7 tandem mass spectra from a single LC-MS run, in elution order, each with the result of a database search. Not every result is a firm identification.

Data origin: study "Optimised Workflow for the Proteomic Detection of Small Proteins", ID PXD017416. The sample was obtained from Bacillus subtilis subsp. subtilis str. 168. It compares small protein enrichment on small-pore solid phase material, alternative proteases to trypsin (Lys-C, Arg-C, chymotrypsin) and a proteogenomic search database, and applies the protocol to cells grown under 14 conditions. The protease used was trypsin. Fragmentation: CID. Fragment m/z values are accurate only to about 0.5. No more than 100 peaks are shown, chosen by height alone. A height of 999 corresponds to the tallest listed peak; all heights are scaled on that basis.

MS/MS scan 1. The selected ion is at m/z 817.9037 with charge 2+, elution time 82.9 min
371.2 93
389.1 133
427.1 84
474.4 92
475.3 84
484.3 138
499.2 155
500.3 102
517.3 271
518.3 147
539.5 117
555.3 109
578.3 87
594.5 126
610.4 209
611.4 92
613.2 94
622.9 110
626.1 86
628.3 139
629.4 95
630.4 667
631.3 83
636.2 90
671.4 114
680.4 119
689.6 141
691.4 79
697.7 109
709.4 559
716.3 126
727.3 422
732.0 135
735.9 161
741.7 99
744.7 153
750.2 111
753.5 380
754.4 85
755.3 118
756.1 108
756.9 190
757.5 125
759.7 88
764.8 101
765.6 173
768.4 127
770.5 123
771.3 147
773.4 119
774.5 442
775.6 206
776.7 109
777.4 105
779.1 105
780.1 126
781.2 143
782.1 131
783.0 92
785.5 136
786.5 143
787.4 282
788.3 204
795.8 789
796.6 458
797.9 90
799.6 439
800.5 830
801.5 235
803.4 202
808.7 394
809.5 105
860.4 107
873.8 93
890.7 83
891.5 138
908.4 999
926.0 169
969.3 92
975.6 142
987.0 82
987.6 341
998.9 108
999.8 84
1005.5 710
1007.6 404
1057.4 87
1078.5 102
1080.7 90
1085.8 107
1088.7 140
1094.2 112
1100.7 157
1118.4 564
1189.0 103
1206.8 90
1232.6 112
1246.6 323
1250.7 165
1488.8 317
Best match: IATVGDAVN[Deamidated]YIQNQQ
Estimated confidence: 0.95
Competing matches: n/a
Molecular formula: C70H111N19O26 | Calculated mass: 1633.7948 Da | Mass error: -1.2 ppm | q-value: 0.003
Explained peaks: y7 (908.4), b10 (1005.5), y5 (630.4), b8-H2O (709.4), b8 (727.3), y8 (1007.6), precursor-H2O^2 (808.7), b12 (1246.6), b14 (1488.8), y4 (517.3), b7-H2O (610.4), y11 (1250.7), b11-H2O (1100.7), y4-H2O (499.2), b7 (628.3), y3 (389.1), y11-H2O (1232.6), y9 (1078.5), y3-H2O (371.2), b7-H2O M+1 (611.4), y5 M+1 (631.3)

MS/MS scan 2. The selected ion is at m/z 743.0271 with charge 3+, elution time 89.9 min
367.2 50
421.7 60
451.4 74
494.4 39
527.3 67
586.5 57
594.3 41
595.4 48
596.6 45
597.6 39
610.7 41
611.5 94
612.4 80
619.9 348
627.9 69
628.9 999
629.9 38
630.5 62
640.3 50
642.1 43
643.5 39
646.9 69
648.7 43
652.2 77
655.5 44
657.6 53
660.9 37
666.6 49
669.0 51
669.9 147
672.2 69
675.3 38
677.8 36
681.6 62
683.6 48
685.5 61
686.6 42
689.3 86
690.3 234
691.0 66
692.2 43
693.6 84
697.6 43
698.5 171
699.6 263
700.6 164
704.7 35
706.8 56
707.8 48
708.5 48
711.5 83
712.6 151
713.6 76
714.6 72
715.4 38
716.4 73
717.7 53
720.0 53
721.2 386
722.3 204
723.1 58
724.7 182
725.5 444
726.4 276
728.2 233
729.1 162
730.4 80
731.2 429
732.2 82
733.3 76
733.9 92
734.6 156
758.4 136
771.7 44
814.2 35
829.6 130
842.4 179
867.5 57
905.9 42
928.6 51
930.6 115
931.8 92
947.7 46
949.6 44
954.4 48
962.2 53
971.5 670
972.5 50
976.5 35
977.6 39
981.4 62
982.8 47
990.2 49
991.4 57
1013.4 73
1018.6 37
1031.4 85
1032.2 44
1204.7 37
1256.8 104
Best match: [Carbamyl]-HQYEAGLEPQTTAYTFTVK
Estimated confidence: 0.85
Competing matches: n/a
Molecular formula: C100H147N25O33 | Calculated mass: 2226.0593 Da | Mass error: +0.1 ppm | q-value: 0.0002
Explained peaks: y11^2 (628.9), b8 (971.5), y11-H2O^2 (619.9), b7 (842.4), y6 (758.4), y7 (829.6), y8 (930.6), y11 (1256.8), y9 (1031.4), y12^2 (693.6), b8 M+1 (972.5), y5 (595.4), y4 (494.4)

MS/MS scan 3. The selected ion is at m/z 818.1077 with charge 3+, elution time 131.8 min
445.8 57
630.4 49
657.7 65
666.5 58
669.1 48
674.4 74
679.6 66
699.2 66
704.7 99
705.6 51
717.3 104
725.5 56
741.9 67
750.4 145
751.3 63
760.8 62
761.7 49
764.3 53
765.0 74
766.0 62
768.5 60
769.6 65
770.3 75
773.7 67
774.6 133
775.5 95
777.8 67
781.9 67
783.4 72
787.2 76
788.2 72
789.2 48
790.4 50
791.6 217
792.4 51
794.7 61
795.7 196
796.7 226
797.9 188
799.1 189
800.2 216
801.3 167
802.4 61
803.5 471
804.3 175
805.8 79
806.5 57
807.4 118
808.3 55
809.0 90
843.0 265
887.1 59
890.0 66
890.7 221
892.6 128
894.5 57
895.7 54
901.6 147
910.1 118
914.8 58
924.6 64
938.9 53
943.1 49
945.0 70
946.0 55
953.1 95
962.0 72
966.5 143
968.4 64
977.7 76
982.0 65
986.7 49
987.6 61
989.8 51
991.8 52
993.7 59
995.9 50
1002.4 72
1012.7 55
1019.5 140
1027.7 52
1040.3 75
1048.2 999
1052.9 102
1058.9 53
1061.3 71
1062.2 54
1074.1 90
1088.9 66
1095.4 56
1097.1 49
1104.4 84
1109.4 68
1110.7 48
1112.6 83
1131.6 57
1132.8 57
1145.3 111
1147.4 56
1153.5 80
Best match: [Carbamyl]-GQEPITVRPGELLEPVSFEAIK
Estimated confidence: 0.80
Competing matches: n/a
Explained peaks: y19^2 (1048.2), y15^2 (843.0), y8 (890.7), b7-H2O (750.4), y9 (1019.5), y16^2 (892.6), b13^2 (717.3), y20^2 (1112.6), b21^2 (1153.5), b8 (924.6), b7 (768.5)

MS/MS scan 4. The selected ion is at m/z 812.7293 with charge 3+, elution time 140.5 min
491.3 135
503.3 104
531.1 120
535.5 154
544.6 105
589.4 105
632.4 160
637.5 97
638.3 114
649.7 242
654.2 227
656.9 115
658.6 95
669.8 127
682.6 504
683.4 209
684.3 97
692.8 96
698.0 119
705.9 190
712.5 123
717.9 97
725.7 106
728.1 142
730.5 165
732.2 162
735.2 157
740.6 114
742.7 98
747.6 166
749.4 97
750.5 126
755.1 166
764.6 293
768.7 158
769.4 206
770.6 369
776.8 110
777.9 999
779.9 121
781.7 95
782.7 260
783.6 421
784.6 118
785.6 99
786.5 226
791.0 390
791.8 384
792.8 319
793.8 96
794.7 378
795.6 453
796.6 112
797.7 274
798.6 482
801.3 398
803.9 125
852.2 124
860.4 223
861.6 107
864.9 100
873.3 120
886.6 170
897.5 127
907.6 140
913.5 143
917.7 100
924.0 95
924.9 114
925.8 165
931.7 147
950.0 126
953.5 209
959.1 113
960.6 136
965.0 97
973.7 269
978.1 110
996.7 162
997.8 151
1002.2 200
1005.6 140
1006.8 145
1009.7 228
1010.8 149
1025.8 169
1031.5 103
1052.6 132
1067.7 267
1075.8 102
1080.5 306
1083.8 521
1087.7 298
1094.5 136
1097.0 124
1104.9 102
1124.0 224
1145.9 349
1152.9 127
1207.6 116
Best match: [Carbamyl]-VQYGYNEAGNPIQVIDDAEGLK
Estimated confidence: 0.85
Competing matches: n/a
Molecular formula: C106H162N28O38 | Calculated mass: 2435.1605 Da | Mass error: +2.3 ppm | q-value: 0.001
Explained peaks: y20^2 (1083.8), y15^2 (770.6), b21^2 (1145.9), y10 (1087.7), y18^2 (973.7), b5 (654.2), y8 (860.4), y19^2 (1002.2), y6 (632.4), b17^2 (960.6), b4 (491.3), b7 (897.5), y8 M+1 (861.6)

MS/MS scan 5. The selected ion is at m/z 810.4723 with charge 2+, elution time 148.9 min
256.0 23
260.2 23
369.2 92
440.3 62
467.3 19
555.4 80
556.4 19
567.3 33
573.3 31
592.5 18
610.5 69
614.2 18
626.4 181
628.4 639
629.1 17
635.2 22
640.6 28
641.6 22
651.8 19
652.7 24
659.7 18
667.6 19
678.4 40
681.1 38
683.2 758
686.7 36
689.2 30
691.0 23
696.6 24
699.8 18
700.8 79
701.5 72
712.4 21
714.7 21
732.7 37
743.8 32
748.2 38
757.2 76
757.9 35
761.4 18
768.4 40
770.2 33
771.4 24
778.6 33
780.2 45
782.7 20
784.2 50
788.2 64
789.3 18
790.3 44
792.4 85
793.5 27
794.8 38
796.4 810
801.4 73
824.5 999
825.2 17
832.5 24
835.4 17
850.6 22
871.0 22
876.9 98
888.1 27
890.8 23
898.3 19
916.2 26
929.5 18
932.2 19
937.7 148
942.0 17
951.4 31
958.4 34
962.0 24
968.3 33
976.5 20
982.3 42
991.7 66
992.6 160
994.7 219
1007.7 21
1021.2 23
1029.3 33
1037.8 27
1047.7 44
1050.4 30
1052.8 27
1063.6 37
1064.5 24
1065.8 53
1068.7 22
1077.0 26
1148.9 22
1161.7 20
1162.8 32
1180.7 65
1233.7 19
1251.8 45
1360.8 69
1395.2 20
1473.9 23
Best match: [Carbamyl]-IVIADAGLPVPDGVLK
Estimated confidence: 0.90
Competing matches: n/a
Molecular formula: C74H126N18O22 | Calculated mass: 1618.9294 Da | Mass error: +0.4 ppm | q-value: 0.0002
Explained peaks: y8 (824.5), b8 (796.4), y14^2 (683.2), y6 (628.4), y10 (994.7), b6 (626.4), b10 (992.6), y9 (937.7), b3 (369.2), b5 (555.4), y6-H2O (610.5), b14 (1360.8), y12 (1180.7), b4 (440.3), y13 (1251.8), y11-H2O (1047.7), b15 (1473.9), y2 (260.2), b5 M+1 (556.4)

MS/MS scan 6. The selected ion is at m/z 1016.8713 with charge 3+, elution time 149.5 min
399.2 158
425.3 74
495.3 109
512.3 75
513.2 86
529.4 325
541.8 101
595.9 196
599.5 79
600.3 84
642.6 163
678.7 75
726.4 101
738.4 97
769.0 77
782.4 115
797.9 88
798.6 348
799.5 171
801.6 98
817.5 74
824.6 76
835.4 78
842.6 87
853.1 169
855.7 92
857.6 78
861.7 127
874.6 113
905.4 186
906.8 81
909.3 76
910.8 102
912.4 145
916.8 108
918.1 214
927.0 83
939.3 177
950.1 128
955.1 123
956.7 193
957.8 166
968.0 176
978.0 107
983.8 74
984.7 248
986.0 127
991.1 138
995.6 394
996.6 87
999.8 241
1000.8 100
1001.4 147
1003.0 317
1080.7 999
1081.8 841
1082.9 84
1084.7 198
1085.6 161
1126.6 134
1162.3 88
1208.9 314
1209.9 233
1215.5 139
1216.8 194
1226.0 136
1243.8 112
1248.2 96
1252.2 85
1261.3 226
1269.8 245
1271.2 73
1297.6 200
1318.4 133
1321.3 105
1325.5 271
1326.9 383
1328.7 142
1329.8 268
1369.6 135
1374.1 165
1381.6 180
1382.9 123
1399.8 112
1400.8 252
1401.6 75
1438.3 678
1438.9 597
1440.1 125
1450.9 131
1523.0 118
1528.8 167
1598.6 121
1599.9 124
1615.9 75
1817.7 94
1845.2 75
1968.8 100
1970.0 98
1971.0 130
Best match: [Carbamidomethyl]-NNILSQASQAMLAQANQQPQNVLQLLR
Estimated confidence: 0.85
Competing matches: n/a
Molecular formula: C128H218N42O42S | Calculated mass: 3047.5935 Da | Mass error: -0.5 ppm | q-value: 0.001
Explained peaks: y9 (1080.7), y9 M+1 (1081.8), y26^2 (1438.9), b9-H2O (995.6), b7 (798.6), y4 (529.4), y10 (1208.9), y10 M+1 (1209.9), b10 (1084.7), b25^2 (1381.6), b7 M+1 (799.5), y5 (642.6), b10 M+1 (1085.6), b3 (399.2), b12 (1328.7), y22^2 (1226.0), y12 (1450.9), b13 (1399.8), b4-NH3 (495.3), y7 (855.7), b5 (599.5), y16-NH3^2 (909.3), y8 (983.8)

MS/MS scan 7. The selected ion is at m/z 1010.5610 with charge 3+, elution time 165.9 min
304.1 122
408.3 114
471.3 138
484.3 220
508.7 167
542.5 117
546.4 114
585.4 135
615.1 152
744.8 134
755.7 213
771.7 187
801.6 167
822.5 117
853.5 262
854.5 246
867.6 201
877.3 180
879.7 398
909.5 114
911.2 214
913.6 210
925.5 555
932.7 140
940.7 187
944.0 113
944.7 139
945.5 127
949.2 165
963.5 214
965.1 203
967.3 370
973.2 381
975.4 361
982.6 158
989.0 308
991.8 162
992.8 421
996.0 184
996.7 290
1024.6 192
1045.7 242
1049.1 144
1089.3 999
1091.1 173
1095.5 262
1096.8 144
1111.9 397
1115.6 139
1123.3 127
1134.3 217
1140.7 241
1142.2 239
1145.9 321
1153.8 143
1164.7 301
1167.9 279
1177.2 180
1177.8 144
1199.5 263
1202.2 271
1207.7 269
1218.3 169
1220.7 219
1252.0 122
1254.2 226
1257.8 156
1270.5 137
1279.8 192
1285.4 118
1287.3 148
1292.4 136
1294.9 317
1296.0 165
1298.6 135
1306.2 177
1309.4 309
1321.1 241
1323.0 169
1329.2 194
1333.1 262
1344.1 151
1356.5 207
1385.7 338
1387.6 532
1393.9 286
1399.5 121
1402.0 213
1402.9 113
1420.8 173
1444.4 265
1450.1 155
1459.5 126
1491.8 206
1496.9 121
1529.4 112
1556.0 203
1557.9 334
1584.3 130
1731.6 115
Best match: [Carbamyl]-VNPSSVILSGVLLLEHLGWNEAADLVIK
Estimated confidence: 0.40
Competing matches: n/a
Explained peaks: y20^2 (1089.3), y26^3 (925.5), y26^2 (1387.6), y17^2 (967.3), b26^2 (1385.7), y21^2 (1145.9), y22^2 (1202.2), y27^2 (1444.4), b8 (853.5), y19^2 (1045.7), y10-H2O (1140.7), b21-H2O^2 (1142.2), y16^2 (911.2), b24^2 (1279.8), b9 (940.7), b11 (1096.8), y23^2 (1252.0)